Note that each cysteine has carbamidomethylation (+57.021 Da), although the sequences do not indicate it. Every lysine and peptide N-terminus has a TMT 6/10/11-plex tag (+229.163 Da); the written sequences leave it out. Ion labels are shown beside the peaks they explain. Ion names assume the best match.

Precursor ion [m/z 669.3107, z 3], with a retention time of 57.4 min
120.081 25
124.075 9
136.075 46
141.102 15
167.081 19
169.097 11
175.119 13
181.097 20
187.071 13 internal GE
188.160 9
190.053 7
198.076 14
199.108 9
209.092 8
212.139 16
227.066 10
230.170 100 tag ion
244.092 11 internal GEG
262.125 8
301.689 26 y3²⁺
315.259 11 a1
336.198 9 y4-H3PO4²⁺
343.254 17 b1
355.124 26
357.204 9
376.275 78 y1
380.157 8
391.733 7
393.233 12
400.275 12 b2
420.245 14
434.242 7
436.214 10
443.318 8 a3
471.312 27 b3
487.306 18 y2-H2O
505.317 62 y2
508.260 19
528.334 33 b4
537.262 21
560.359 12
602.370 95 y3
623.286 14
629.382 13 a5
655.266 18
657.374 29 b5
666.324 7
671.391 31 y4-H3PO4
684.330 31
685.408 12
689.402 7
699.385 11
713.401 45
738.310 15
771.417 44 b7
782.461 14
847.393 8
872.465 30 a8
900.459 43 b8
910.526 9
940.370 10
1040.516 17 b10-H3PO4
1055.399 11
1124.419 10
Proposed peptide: LGAGEGGEAS(+79.97)VS(+79.97)PEK (confidence 0.90)
Modifications: phosphorylation on S10 and phosphorylation on S12 | Elemental formula: C73[13C]8H136N18[15N]2O34P2 | Share of listed intensity explained: 54% | Protein match: Treacle protein (TCOF1, Q13428) | Position in protein: 1367-1381 | Observed mass: 2004.910 Da | Order not shown by the fragments: A9-S12

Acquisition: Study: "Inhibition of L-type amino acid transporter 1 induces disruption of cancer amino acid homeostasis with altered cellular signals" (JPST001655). Sample from Homo sapiens. Tryptic phosphopeptides enriched by Fe(III)-IMAC, TMT 10-plex labeled, mixed, high pH C18 fractionated; nano LC-MS/MS on Q Exactive, MS2-based TMT quantitation. Conditions of this sample: material: biliary tract cancer cells; strain: KKU-100; time: 30 min; extract: Fe(III)-IMAC phosphopeptide enrichment. Protease: trypsin. The mass spectrometer used for acquisition was Q Exactive.